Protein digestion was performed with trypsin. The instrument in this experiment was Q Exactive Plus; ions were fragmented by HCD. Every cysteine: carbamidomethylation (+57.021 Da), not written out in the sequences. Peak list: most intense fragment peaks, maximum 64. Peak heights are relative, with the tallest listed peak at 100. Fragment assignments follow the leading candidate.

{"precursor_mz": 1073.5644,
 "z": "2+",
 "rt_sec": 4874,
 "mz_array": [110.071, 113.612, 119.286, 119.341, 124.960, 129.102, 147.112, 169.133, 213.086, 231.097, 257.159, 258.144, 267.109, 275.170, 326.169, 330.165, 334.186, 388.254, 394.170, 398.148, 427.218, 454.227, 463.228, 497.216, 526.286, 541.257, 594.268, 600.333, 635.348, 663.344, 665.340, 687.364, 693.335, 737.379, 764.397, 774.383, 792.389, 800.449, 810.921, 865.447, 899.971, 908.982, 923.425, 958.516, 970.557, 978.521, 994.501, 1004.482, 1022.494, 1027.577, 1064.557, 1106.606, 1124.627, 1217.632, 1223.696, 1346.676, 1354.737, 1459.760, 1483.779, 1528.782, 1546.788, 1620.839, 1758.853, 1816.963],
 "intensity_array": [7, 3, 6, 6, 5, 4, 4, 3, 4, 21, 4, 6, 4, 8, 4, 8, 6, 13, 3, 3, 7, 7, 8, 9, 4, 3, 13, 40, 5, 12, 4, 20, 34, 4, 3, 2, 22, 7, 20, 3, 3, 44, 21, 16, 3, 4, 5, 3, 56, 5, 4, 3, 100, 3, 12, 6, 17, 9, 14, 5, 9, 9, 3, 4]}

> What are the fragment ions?
y11+ at 1124.627 | b9+ at 1022.494 | y17++ at 908.982 | y5+ at 600.333 | internal-PVHEMV at 693.335 | b7+ at 792.389 | b8+ at 923.425 | b2+ at 231.097 | y6+ at 687.364 | y15++ at 810.921 | y13+ at 1354.737 | y18++ at 958.516 | y14+ at 1483.779 | y3+ at 388.254 | internal-PVHEM at 594.268 | b6+ at 663.344 | y12+ at 1223.696 | internal-VHEM at 497.216 | b15+ at 1546.788 | y15+ at 1620.839 | b14+ at 1459.760 | internal-PVHE at 463.228 | b3+ at 330.165 | y2+ at 275.170 | y7+ at 800.449 | imm H at 110.071 | internal-PDLQ at 454.227 | b4+ at 427.218 | b13+ at 1346.676 | internal-PVH at 334.186 | y2-NH3+ at 258.144 | a9+ at 994.501 | b15-H2O+ at 1528.782 | a6+ at 635.348 | y10+ at 1027.577 | y17+ at 1816.963 | internal-EVP at 326.169 | parent-H2O++ at 1064.557 | y1+ at 147.112 | y2-H2O+ at 257.159 | b2-H2O+ at 213.086 | b5+ at 526.286 | y1-H2O+ at 129.102 | internal-HE at 267.109 | internal-HEM at 398.148 | b17+ at 1758.853 | y17-H2O++ at 899.971 | y9+ at 970.557 | b9-H2O+ at 1004.482 | b7-H2O+ at 774.383

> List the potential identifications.
TEVPVHEMVPGGLLSPDLQK
Est. probability: 0.99
Close rivals: none in contention

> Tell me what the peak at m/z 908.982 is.
m/z 908.982 is y17++: the last 17 residues (PVHEMVPGGLLSPDLQK), charge 2+.

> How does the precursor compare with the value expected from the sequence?
Theory gives m/z 1073.5643; the error is then +0.1 ppm.